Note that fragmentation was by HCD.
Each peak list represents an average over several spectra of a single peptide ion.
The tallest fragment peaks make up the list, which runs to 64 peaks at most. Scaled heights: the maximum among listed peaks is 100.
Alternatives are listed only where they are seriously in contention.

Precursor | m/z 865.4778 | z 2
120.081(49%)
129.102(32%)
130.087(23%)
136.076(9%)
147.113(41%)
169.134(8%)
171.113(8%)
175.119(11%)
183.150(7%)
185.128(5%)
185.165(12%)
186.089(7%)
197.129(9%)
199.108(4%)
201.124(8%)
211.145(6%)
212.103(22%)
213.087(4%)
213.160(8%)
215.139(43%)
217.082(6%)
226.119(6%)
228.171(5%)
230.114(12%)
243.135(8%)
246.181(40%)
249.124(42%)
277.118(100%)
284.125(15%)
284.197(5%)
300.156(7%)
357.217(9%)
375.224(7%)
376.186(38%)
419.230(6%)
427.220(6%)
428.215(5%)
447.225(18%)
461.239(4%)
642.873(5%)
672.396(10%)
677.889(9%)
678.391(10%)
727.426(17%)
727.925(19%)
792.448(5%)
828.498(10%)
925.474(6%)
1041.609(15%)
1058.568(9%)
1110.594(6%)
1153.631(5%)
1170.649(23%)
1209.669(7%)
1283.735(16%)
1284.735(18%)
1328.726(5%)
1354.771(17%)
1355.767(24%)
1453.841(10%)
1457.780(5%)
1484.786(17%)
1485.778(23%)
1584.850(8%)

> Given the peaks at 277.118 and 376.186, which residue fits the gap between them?
The peaks are 99.068 apart, matching valine (V) with residue mass 99.068.

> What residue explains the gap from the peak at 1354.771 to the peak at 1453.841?
The difference is 99.070, which corresponds to valine (V), residue mass 99.068.

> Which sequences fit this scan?
FEVALENVRPTVEVK
Reliability: secure
Runners-up: none

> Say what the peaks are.
mz,ion
120.081,imm. F
129.102,y1-H2O
130.087,y1-NH3
147.113,y1
171.113,int VA
185.128,int AL
199.108,int PT
201.124,int TV
215.139,int LE-CO
228.171,y2-H2O
243.135,int LE
246.181,y2
249.124,a2
277.118,b2
284.197,int VAL
300.156,int EVA
357.217,y3-H2O
375.224,y3
376.186,b3
419.230,a4
427.220,int PTVE
428.215,int ALEN
447.225,b4
672.396,y6
677.889,y12 2+
678.391,y12 2+ isotope
727.426,y13 2+
727.925,y13 2+ isotope
828.498,y7
1041.609,y9
1058.568,b9
1153.631,y10-NH3
1170.649,y10
1283.735,y11
1284.735,y11 isotope
1354.771,y12
1355.767,y12 isotope
1453.841,y13
1484.786,b13
1485.778,b13 isotope

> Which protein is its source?
Small ribosomal subunit protein uS7 (rpsG, P02359), residues 62 to 76.

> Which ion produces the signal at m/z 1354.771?
Assignment for m/z 1354.771: y12, i.e. the last 12 residues (ALENVRPTVEVK), charge 1+.

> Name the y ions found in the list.
y1, y2, y3, y6, y7, y9, y10, y11, y12 and y13.

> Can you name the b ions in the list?
b2, b3, b4, b9 and b13.